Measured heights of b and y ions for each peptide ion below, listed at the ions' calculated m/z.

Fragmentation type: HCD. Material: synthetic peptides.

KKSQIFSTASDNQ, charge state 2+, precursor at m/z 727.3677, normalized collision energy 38
'147.076' '100' [y1]
'257.197' '34' [b2]
'261.119' '51' [y2]
'344.229' '9' [b3]
'376.146' '5' [y3]
'460.764' '4' [b8 2+]
'463.178' '9' [y4]
'472.288' '14' [b4]
'496.282' '5' [b9 2+]
'534.215' '4' [y5]
'585.372' '60' [b5]
'597.312' '11' [b11 2+]
'654.333' '4' [b12 2+]
'732.440' '36' [b6]
'819.472' '18' [b7]
'920.520' '19' [b8]
'991.557' '26' [b9]
'1078.589' '9' [b10]
'1193.616' '19' [b11]
'1307.659' '10' [b12]

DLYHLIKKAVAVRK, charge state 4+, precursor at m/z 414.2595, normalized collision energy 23
'229.118' '6' [b2]
'322.216' '1' [y6 2+]
'375.933' '1' [y10 3+]
'402.282' '2' [y3]
'421.619' '10' [y11 3+]
'450.311' '2' [y8 2+]
'473.319' '4' [y4]
'475.973' '100' [y12 3+]
'506.853' '1' [y9 2+]
'513.668' '5' [y13 3+]
'563.395' '6' [y10 2+]
'572.388' '1' [y5]
'643.425' '1' [y6]

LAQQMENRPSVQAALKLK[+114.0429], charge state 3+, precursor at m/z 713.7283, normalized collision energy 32
'185.128' '30' [b2]
'261.156' '50' [y1]
'313.187' '26' [b3]
'374.240' '73' [y2]
'441.246' '10' [b4]
'486.240' '4' [b8 2+]
'502.335' '51' [y3]
'572.286' '4' [b5]
'578.282' '4' [b10 2+]
'615.419' '24' [y4]
'662.907' '12' [y11 2+]
'686.456' '27' [y5]
'719.928' '48' [y12 2+]
'757.493' '38' [y6]
'784.449' '78' [y13 2+]
'849.970' '100' [y14 2+]
'883.473' '6' [b16 2+]
'913.999' '75' [y15 2+]
'971.473' '7' [b8]
'978.028' '22' [y16 2+]
'1013.547' '22' [y17 2+]
'1168.705' '14' [y10]
'1453.722' '12' [b13]

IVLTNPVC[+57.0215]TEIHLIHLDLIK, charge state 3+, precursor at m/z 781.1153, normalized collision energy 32
'147.113' '11' [y1]
'187.144' '6' [y3 2+]
'213.160' '100' [b2]
'260.197' '7' [y2]
'326.244' '15' [b3]
'373.281' '13' [y3]
'427.292' '6' [b4]
'488.308' '8' [y4]
'541.334' '4' [b5]
'551.343' '3' [y9 2+]
'607.885' '3' [y10 2+]
'722.930' '3' [y12 2+]
'738.451' '23' [y6]
'802.945' '23' [y13 2+]
'851.535' '14' [y7]
'901.006' '92' [y15 2+]
'958.027' '28' [y16 2+]
'964.619' '9' [y8]
'1008.551' '26' [y17 2+]
'1065.093' '24' [y18 2+]
'1101.678' '17' [y9]
'1114.627' '2' [y19 2+]
'1214.762' '7' [y10]
'1343.805' '4' [y11]
'1444.852' '6' [y12]
'1604.883' '3' [y13]

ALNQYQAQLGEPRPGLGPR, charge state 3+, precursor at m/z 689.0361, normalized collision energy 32
'175.119' '2' [y1]
'185.128' '19' [b2]
'299.171' '11' [b3]
'329.193' '1' [y3]
'425.256' '38' [y8 2+]
'427.230' '7' [b4]
'489.778' '4' [y9 2+]
'518.288' '22' [y10 2+]
'574.830' '18' [y11 2+]
'590.293' '4' [b5]
'596.352' '7' [y6]
'638.860' '24' [y12 2+]
'674.378' '66' [y13 2+]
'738.408' '84' [y14 2+]
'812.416' '1' [b15 2+]
'819.939' '100' [y15 2+]
'849.505' '8' [y8]
'883.968' '33' [y16 2+]
'940.990' '35' [y17 2+]

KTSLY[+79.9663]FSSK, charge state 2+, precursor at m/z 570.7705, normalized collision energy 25
'147.113' '13' [y1]
'230.150' '21' [b2]
'234.145' '11' [y2]
'317.182' '1' [b3]
'321.177' '8' [y3]
'430.266' '3' [b4]
'456.199' '1' [y7 2+]
'468.245' '11' [y4]
'497.718' '1' [b8 2+]
'506.723' '3' [y8 2+]
'673.296' '5' [b5]
'711.275' '16' [y5]
'820.364' '5' [b6]
'824.359' '12' [y6]
'907.396' '7' [b7]
'911.391' '94' [y7]
'994.428' '29' [b8]
'1012.439' '100' [y8]

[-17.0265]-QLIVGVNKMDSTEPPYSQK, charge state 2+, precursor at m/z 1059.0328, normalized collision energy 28
'147.113' '6' [y1]
'275.171' '5' [y2]
'338.207' '12' [b3]
'362.203' '17' [y3]
'437.276' '15' [b4]
'494.297' '29' [b5]
'593.366' '8' [b6]
'622.320' '10' [y5]
'705.832' '4' [y12 2+]
'719.372' '100' [y6]
'762.854' '6' [y13 2+]
'840.898' '14' [y15 2+]
'848.415' '5' [y7]
'890.433' '16' [y16 2+]
'946.975' '8' [y17 2+]
'949.463' '6' [y8]
'966.544' '6' [b9]
'1036.495' '18' [y9]
'1081.571' '14' [b10]
'1151.521' '10' [y10]
'1282.562' '16' [y11]
'1398.693' '24' [b13]
'1410.657' '6' [y12]
'1524.700' '13' [y13]
'1680.790' '5' [y15]

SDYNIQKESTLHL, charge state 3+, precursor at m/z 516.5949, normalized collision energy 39
'132.102' '9' [y1]
'203.066' '32' [b2]
'242.150' '9' [y4 2+]
'269.161' '100' [y2]
'366.130' '4' [b3]
'382.245' '11' [y3]
'414.235' '6' [y7 2+]
'478.264' '2' [y8 2+]
'480.173' '5' [b4]
'483.293' '6' [y4]
'570.325' '19' [y5]
'591.828' '3' [y10 2+]
'699.367' '18' [y6]
'827.462' '17' [y7]
'955.521' '8' [y8]
'1068.605' '4' [y9]